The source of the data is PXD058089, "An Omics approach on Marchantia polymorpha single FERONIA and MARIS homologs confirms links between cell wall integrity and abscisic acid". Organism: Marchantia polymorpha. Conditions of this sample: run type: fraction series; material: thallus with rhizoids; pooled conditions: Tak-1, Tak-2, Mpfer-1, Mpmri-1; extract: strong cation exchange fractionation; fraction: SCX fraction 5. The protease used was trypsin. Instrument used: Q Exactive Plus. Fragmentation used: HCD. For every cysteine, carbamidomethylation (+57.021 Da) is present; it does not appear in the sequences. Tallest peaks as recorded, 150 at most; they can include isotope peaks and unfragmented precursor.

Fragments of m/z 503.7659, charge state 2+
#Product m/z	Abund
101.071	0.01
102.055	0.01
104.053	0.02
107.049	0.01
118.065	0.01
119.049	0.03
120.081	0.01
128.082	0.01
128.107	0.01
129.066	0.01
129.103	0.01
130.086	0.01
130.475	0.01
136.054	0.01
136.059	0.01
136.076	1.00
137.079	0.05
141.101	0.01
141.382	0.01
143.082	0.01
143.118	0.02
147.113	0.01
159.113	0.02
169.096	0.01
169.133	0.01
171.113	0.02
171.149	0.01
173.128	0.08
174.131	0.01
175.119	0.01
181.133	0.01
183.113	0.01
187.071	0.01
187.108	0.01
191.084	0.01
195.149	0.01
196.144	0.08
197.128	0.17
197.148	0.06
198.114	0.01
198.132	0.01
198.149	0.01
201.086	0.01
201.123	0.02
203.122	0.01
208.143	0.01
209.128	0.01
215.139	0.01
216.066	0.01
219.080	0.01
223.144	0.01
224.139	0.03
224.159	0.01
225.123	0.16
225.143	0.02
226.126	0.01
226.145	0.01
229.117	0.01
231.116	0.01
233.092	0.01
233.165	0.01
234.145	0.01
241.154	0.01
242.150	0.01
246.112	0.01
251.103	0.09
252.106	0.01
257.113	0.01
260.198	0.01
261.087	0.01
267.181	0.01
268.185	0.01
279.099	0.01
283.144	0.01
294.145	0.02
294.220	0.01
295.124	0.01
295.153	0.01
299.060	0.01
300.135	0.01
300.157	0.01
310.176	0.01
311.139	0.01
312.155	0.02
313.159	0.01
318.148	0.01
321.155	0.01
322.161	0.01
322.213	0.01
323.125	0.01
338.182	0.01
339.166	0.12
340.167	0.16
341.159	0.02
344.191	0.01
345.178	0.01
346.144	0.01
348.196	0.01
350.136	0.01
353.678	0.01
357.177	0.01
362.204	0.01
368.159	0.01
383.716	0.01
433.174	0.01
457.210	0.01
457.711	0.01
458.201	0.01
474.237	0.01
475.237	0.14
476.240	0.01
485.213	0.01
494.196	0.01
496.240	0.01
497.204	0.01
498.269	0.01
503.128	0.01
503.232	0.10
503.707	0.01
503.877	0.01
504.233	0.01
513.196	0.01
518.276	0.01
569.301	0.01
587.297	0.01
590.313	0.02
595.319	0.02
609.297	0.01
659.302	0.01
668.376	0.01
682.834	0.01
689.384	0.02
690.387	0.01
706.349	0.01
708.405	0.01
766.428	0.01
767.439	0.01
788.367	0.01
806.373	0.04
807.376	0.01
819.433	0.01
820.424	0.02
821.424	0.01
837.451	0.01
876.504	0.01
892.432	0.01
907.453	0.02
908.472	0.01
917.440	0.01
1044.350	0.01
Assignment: VSMVDLQSK
Probability: 90%
Mods: none; Elemental formula: C42H75N11O15S; Error: +0.8 ppm; Matched intensity: 6%; Neutral mass: 1005.517 Da; Residues the ladder does not order: D5-L6
Fragment annotation: 147.113 [y1 +K]; 234.145 [y2 +S]; 362.204 [y3 +Q]; 590.313 [y5 +DL]; 689.384 [y6 +V]; 820.424 [y7 +M]; 907.453 [y8 +S]; 187.108 [b2 +VS]; 318.148 [b3 +M]; 129.103 [y1-H2O]; 130.086 [y1-NH3]; 344.191 [y3-H2O]; 345.178 [y3-NH3]; 169.096 [b2-H2O]; 300.135 [b3-H2O]; 159.113 [a2]; 101.071 [immonium Q]; 104.053 [immonium M]; 690.387 [y6 M+1]; 821.424 [y7 M+1]
Probably co-isolated: VAELGTVYR, 2+, precursor 504.28. Ions: 171.113 [b2]; 175.119 [y1]; 300.157 [b3]; 338.182 [y2]; 595.319 [y5]; 708.405 [y6]; 837.451 [y7]